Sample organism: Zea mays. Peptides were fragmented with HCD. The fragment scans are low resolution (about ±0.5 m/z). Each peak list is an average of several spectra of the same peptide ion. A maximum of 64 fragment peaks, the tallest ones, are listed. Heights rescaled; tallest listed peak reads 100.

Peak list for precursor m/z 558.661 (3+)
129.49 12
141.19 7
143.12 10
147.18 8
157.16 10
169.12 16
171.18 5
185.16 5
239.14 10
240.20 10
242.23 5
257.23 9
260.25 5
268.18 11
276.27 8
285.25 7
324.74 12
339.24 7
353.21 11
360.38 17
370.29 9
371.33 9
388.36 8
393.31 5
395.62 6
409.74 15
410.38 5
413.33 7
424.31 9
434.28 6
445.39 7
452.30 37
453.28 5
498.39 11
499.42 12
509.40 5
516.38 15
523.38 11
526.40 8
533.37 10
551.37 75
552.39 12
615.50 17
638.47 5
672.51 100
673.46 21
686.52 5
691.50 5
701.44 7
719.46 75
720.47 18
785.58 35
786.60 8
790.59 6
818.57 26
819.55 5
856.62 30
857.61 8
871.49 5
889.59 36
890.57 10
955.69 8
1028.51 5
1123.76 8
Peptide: HTNVVPAVALGVQQLK
Estimated confidence: 99%
Could also be: nothing close
PTMs: none; Theoretical neutral mass: 1672.9624 Da; Backbone bonds with an ion: 14 of 15
Fragment matches:
147.18  y1
239.14  b2
242.23  y2-H2O
260.25  y2
276.27  b5²⁺
324.74  b6²⁺
353.21  b3
360.38  b7²⁺
370.29  y3-H2O
371.33  y3-NH3
388.36  y3
393.31  y7²⁺
409.74  b8²⁺
424.31  a4
434.28  b4-H2O
445.39  b9²⁺
452.30  b4
453.28  b4 13C
498.39  y4-H2O
499.42  y4-NH3
516.38  y4
523.38  a5
533.37  b5-H2O
551.37  b5
552.39  b5 13C
615.50  y5
672.51  y6
673.46  y6 13C
691.50  a7
701.44  b7-H2O
719.46  b7
720.47  b7 13C
785.58  y7
786.60  y7 13C
818.57  b8
819.55  b8 13C
856.62  y8
857.61  y8 13C
871.49  b9-H2O
889.59  b9
890.57  b9 13C
955.69  y9
1123.76  y11